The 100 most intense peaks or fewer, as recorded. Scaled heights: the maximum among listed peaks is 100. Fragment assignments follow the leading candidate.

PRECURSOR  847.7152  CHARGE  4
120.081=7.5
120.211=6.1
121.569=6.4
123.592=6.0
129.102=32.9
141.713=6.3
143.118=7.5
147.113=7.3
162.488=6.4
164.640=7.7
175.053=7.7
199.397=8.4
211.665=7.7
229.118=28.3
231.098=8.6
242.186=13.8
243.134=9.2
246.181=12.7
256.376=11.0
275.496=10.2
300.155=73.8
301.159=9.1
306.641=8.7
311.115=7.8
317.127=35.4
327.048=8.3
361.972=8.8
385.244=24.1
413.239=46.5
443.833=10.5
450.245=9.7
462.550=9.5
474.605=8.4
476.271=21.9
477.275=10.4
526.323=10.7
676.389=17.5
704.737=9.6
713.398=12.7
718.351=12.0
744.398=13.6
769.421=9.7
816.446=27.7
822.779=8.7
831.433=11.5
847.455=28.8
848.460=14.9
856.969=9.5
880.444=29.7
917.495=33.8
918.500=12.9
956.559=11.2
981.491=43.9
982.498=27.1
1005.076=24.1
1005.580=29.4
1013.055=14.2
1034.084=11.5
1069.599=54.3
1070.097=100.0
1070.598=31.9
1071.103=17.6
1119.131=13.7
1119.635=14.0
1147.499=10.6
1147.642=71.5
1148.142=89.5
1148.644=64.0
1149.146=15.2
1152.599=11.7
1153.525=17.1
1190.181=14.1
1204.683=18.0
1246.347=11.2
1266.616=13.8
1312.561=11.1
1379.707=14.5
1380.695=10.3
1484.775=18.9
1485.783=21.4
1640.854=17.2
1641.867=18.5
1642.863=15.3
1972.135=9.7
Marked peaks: [(147.113, "y1"), (246.181, "y2"), (476.271, "y4"), (676.389, "y6"), (880.444, "y8"), (981.491, "y9"), (1379.707, "y13"), (229.118, "b2"), (300.155, "b3"), (413.239, "b4"), (526.323, "b5"), (1005.076, "b18 2+"), (1069.599, "b19 2+"), (713.398, "b19 3+"), (1119.131, "b20 2+"), (1147.642, "b21 2+"), (129.102, "y1-H2O"), (816.446, "y8-CH4SO"), (917.495, "y9-CH4SO"), (385.244, "a4"), (231.098, "internal-TE"), (242.186, "internal-IK"), (120.081, "imm(F)"), (301.159, "b3 M+1"), (477.275, "y4 M+1"), (918.500, "y9-CH4SO M+1"), (982.498, "y9 M+1"), (1005.580, "b18 2+ M+1"), (1070.097, "b19 2+ M+1"), (1070.598, "b19 2+ M+2"), (1071.103, "b19 2+ M+3"), (1119.635, "b20 2+ M+1"), (1148.142, "b21 2+ M+1"), (1148.644, "b21 2+ M+2"), (1149.146, "b21 2+ M+3")]
Candidates, best first:
1. IDAIIKPFKLDDVREALAEVGITGM(ox)TVTEVK (fairly high)
PTMs: oxidation on M25
Elemental formula: C151H255N37O48S
Calculated mass: 3386.8371 Da
Precursor error: -1.6 ppm
Matched intensity: 64%
Cleavages seen: 14 of 30
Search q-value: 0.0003
Protein match: Nitrogen regulatory protein P-II 1 (glnB, P0A9Z3)
Protein positions: 4-34

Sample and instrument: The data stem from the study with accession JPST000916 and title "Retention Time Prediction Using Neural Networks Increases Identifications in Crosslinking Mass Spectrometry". Sample from Escherichia coli. The sample: material: Fanconi anaemia monoubiquitin ligase complex; extract: SCX fractionation; fraction: SCX 25 to 28. enzyme=trypsin. The spectra were recorded on Q Exactive.